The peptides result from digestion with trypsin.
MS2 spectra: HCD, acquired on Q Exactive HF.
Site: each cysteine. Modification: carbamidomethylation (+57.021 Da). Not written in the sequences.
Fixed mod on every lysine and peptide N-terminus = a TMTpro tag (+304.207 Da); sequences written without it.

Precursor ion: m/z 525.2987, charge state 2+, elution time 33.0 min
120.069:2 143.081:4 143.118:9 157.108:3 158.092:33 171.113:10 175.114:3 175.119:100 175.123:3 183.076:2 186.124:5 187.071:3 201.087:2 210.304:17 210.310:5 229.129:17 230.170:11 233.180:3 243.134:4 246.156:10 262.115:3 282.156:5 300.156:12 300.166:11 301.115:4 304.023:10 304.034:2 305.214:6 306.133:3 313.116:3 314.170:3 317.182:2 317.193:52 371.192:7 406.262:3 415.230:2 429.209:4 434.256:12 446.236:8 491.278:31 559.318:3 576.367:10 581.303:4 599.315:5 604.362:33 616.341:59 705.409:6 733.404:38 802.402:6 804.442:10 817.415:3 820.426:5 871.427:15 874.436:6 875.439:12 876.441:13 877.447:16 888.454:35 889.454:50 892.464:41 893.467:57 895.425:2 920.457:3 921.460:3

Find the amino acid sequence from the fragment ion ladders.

The precursor at m/z 525.2987 with charge 2+ has a neutral mass of 1048.583 Da.

Reading the y ions from the C-terminus, with water plus a proton (19.018) as the start:
y1 175.119: +156.101 = R
y2 246.156: +71.037 = A
y3 317.193: +71.037 = A
y4 446.236: +129.043 = E
y5 559.318: +113.082 = L/I
y6 616.341: +57.023 = G
The whole peptide (MH+) lies 433.25 above the last y ion, matching E with the terminal +304.21

For the b series, read from the N-terminus and start from a proton (1.007):
b1 434.256: +433.249 = E with the terminal +304.21
b2 491.278: +57.022 = G
b3 604.362: +113.084 = L/I
b4 733.404: +129.042 = E
b5 804.442: +71.038 = A
Whole peptide (MH+, less water) minus the last b ion: 227.14 = a gap consistent with A + R, or L/I + N, or Q + V

Answer: the peptide is EGLEAAR, with calculated mass 1048.584 Da. The masses do not tell L from I, so that choice is not read from the ladders.

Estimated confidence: firm
Identified fragments:
mz,ion
175.119,y1
246.156,y2
317.193,y3
446.236,y4
559.318,y5
616.341,y6
434.256,b1
491.278,b2
604.362,b3
733.404,b4
804.442,b5
157.108,y1-H2O
158.092,y1-NH3
229.129,y2-NH3
300.166,y3-NH3
429.209,y4-NH3
599.315,y6-NH3
406.262,a1
576.367,a3
705.409,a4
143.081,int AA
143.118,int GL-CO
171.113,int GL
183.076,int EA-H2O
201.087,int EA
243.134,int LE
300.156,int GLE
314.170,int LEA
371.192,int GLEA
305.214,cleaved tag